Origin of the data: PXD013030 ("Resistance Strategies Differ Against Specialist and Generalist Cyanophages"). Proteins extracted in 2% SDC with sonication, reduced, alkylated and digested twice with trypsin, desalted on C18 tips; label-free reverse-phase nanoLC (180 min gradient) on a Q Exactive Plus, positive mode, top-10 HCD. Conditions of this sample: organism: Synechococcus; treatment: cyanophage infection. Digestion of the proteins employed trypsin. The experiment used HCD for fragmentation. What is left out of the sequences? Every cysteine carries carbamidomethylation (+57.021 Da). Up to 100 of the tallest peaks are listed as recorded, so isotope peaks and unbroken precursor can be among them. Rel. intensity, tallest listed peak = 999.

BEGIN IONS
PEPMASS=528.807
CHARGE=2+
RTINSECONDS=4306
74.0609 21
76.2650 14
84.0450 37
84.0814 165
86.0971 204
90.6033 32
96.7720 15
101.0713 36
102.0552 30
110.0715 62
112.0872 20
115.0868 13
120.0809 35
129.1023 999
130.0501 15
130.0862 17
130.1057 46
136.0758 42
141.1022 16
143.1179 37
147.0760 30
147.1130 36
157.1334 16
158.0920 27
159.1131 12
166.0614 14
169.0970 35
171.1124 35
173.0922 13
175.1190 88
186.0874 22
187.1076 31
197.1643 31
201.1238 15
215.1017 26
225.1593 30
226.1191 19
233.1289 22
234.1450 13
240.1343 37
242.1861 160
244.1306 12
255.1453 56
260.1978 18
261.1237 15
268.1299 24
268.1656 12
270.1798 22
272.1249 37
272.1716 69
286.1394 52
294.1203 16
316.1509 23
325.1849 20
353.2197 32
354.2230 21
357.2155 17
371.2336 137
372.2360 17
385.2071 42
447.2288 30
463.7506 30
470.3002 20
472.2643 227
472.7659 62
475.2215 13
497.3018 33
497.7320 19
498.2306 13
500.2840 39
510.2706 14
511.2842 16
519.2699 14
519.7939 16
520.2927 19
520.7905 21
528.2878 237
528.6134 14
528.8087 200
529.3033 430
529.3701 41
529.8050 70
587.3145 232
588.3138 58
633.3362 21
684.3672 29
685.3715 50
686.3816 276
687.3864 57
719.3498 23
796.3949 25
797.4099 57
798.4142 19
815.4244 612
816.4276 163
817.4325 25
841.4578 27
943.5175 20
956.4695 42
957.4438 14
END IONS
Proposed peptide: LKEVSEVPR (high, 99%)
Molecular formula: C46H81N13O15; Monoisotopic mass: 1055.5975 Da; Matched intensity: 46%; Bonds covered: 7 of 8; Neutral mass: 1055.599 Da; Peptide ends: one end was not made by the enzyme; Order not fixed by the main ion series: E6-V7
Labelled peaks:
  84.0450 E-H2O immonium
  84.0814 K-NH3 immonium
  86.0971 L/I immonium
  102.0552 E immonium
  112.0872 R-NH3 immonium
  158.0920 y1-NH3
  159.1131 int. VS-CO
  169.0970 int. VS-H2O
  175.1190 y1
  187.1076 int. VS
  225.1593 b2-NH3
  242.1861 b2
  255.1453 y2-NH3
  272.1716 y2
  316.1509 int. EVS
  353.2197 b3-H2O
  357.2155 int. KEV
  371.2336 b3
  372.2360 b3 13C
  463.7506 y8-NH3++
  470.3002 b4
  472.2643 y8++
  472.7659 y8++ 13C
  500.2840 y4
  519.7939 p-H2O++
  520.2927 p-NH3++
  520.7905 p-NH3++ 13C
  528.8087 p++
  587.3145 y5
  588.3138 y5 13C
  797.4099 y7-H2O
  798.4142 y7-H2O 13C
  815.4244 y7
  816.4276 y7 13C
  817.4325 y7 13C2
  943.5175 y8